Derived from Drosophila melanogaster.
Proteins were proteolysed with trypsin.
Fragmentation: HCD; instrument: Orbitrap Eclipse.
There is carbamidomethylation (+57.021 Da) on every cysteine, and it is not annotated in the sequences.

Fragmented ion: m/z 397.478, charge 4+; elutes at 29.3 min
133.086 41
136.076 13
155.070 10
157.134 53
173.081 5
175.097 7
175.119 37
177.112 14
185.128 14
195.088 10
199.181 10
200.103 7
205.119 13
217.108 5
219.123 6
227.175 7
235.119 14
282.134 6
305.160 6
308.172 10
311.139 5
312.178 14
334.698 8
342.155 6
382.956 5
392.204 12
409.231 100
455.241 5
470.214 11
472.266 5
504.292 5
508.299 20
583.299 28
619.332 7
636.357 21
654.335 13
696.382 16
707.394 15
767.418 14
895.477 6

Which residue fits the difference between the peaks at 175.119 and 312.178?
Gap 137.059: histidine (H), residue mass 137.059.

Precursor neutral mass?
Multiplying (m/z − 1.00728) by 4 gives a neutral mass of 1585.883 Da.

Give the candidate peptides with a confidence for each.
1. ALIGHFQIAQVPHR: 0.99

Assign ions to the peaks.
409.23 y(3); 157.13 a(2); 175.12 y(1); 636.36 y(5); 508.30 y(4); 707.39 y(6); 767.42 b(7); 185.13 b(2); 235.12 int. PH; 312.18 y(2); 205.12 y(3)++; 392.20 y(3)-NH3; 470.21 int. GHFQ; 199.18 int. LI-CO; 308.17 int. IGH; 195.09 int. GH; 227.18 int. LI; 619.33 y(5)-NH3; 200.10 int. AQ; 342.16 int. GHF; 455.24 int. IGHF